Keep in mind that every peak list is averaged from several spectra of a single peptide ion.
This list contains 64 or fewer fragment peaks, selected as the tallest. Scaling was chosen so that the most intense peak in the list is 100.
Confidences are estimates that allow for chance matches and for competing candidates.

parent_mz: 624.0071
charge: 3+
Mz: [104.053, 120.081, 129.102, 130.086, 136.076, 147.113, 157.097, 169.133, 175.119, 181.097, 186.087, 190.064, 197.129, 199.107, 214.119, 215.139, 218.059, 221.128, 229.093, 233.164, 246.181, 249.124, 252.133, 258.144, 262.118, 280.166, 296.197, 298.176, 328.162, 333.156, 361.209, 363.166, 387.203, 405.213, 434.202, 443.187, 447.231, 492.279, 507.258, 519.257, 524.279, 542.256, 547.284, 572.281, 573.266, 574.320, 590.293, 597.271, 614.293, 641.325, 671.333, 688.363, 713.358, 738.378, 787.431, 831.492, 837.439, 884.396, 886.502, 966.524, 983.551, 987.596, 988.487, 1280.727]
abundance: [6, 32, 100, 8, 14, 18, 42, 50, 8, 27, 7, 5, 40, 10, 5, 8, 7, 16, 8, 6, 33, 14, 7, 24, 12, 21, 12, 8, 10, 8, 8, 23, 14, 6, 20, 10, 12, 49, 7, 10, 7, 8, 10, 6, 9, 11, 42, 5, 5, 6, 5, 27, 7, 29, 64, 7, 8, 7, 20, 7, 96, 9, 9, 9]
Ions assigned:
147.113  y(1) +K
246.181  y(2) +V
361.209  y(3) +D
574.320  y(5) +NV
688.363  y(6) +N
787.431  y(7) +V
886.502  y(8) +V
983.551  y(9) +P
492.279  y(9)^2+
1280.727  y(12) +PTV
157.097  b(1) +(carb)-I
258.144  b(2) +T
405.213  b(3) +F
519.257  b(4) +N
590.293  b(5) +A
130.086  y(1)-NH3
671.333  y(6)-NH3
387.203  b(3)-H2O
572.281  b(5)-H2O
573.266  b(5)-NH3
129.102  a(1)
169.133  int. VP-CO
181.097  int. PT-H2O
186.087  int. NA
197.129  int. VP
199.107  int. PT
214.119  int. VN
221.128  int. TF-CO
229.093  int. NN
249.124  int. TF
262.118  int. FN
280.166  int. PTV-H2O
296.197  int. VPV
298.176  int. PTV
328.162  int. VNN
333.156  int. FNA
363.166  int. TFN
434.202  int. TFNA
443.187  int. NNVD
524.279  int. PVVNN
120.081  imm(F)
Proposed peptides:
- (carb)-ITFNAPTVPVVNNVDVK (secure)
Mods: carbamylation on the N-terminus
Chemical formula: C84H136N22O26
Calculated monoisotopic mass: 1868.9996 Da
Bonds covered: 13 of 16
Source protein: Malonyl CoA-acyl carrier protein transacylase (fabD, P0AAI9)
Location: 219-235

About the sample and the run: Taxon: Escherichia coli. Peptide fragmentation: HCD.